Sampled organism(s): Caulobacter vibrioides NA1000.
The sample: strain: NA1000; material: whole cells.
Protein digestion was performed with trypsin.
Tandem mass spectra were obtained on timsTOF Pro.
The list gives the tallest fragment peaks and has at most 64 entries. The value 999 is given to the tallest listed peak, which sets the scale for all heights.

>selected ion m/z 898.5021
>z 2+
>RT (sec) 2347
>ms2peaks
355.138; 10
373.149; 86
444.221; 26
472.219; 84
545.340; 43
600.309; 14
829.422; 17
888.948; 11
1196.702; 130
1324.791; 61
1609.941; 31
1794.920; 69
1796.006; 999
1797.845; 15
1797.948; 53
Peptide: ADWVKPGAVVIDVGITR [90%]
Modifications: none
Theoretical neutral mass: 1794.9992 Da
Matched intensity: 90%
Backbone bonds with an ion: 5 of 16
Species: Caulobacter vibrioides
Observed mass: 1794.990 Da
Peak identities:
ion	m/z
y5	545.340
y12	1196.702
y13	1324.791
y15	1609.941
b3	373.149
b4	472.219
b5	600.309
b3-H2O	355.138
a4	444.221
p	1796.006